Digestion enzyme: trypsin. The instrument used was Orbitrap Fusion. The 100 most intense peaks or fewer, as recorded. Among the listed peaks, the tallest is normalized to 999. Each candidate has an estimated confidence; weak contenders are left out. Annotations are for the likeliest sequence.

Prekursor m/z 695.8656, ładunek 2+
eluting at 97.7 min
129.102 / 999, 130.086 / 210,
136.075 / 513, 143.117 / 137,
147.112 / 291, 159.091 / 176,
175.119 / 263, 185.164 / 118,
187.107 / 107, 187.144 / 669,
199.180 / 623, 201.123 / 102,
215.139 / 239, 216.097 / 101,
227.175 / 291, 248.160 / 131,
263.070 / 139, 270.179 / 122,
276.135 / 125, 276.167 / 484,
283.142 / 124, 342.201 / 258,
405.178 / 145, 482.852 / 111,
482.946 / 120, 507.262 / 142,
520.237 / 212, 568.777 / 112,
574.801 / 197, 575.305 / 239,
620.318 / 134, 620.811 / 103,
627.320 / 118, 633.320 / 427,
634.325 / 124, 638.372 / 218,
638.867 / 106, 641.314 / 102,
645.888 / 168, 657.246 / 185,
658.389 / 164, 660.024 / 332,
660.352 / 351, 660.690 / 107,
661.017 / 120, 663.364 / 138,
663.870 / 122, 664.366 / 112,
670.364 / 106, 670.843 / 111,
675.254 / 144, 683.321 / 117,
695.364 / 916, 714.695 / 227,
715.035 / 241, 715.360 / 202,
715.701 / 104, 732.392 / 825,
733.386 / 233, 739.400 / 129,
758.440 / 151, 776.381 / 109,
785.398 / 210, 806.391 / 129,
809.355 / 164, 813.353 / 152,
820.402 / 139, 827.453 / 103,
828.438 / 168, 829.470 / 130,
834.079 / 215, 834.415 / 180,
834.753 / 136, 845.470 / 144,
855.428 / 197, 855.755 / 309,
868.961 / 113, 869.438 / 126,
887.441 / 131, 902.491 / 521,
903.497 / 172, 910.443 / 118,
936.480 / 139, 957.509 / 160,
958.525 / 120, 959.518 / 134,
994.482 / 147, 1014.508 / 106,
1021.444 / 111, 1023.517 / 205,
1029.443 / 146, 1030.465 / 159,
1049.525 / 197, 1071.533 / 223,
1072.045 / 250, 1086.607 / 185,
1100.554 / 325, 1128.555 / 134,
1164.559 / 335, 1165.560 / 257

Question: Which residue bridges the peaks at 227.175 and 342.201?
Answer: Subtraction gives 115.026, which matches the residue mass of aspartate (D) (115.027).

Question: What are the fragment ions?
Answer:
  175.119 y1
  276.167 y2
  520.237 y4
  633.320 y5
  732.392 y6
  845.470 y7
  902.491 y8
  1049.525 y9
  1164.559 y10
  227.175 b2
  342.201 b3
  715.360 y6-NH3
  827.453 y7-H2O
  828.438 y7-NH3
  1100.554 y10-CH4SO
  199.180 a2
  663.870 parent-CH4SO²⁺
  270.179 int(GIV)
  634.325 y5+i
  664.366 parent-CH4SO²⁺+i
  903.497 y8+i
  1165.560 y10+i

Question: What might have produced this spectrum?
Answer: LLDM[+15.9949]GIVLEDTR
P(correct): 0.99
Runners-up: nothing close